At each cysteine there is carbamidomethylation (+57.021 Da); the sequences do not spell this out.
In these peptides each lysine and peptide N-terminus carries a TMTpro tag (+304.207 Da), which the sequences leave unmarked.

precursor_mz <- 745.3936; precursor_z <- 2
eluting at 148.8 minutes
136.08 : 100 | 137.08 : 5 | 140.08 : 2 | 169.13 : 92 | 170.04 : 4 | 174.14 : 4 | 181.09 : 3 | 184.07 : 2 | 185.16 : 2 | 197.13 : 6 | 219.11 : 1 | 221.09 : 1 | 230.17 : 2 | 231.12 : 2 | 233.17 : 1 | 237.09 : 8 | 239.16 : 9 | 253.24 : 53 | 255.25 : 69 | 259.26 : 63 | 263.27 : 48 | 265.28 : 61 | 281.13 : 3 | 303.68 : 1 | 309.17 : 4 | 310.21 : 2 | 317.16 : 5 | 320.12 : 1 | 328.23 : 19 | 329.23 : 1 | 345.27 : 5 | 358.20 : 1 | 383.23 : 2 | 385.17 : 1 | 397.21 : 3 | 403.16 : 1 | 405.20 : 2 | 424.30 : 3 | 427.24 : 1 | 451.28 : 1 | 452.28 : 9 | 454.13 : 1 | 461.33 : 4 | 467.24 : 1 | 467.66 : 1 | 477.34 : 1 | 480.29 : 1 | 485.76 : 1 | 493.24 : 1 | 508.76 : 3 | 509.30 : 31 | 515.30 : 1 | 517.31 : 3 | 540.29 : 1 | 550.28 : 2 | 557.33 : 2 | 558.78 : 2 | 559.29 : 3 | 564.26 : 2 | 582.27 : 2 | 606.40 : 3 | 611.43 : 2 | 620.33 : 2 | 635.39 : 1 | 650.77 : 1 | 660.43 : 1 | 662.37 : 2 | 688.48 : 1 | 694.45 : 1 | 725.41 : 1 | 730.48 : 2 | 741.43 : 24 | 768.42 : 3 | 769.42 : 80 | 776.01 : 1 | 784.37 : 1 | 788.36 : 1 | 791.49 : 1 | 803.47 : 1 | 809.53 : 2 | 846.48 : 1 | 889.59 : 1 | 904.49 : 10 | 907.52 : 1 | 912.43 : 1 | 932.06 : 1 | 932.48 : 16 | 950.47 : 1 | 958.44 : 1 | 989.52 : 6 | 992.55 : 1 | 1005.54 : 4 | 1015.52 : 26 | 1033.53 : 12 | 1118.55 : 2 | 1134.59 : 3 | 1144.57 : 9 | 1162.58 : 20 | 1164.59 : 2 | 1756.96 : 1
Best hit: FGPYYTEPVI, probability 0.98
Elemental formula: C67[13C]7H105N11[15N]2O19; Calculated monoisotopic mass: 1488.7825 Da; Precursor mass error: -6.6 ppm; Explained intensity: 40%; Backbone bonds with an ion: 6 of 9; Measured neutral mass: 1488.773 Da; Termini: one end was not made by the enzyme; Order not fixed by the main ion series: P3-Y4, P8-I10
Matched peaks: 136.08: Imm-Y; 769.42: b4+; 509.30: b2+; 1015.52: b6-H2O+; 741.43: a4+; 1162.58: b7+; 328.23: y3+; 932.48: b5+; 1033.53: b6+; 904.49: a5+; 452.28: b1+; 1144.57: b7-H2O+; 137.08: Imm-Y isotope; 1005.54: a6+; 310.21: y3-H2O+

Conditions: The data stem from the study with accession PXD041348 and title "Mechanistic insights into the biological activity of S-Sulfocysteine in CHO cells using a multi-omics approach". The sample was taken from Cricetulus griseus. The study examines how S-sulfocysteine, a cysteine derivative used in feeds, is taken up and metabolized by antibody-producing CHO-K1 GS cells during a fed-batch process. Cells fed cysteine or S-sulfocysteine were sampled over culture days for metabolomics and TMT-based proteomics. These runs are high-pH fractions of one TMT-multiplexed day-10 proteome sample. Conditions of this sample: run type: fraction series; strain: CHO-K1 GS; material: cells; extract: tryptic peptides, high pH reversed-phase fraction; fraction: fraction 2. Enzymatic digestion was performed using trypsin. Instrument: timsTOF Pro.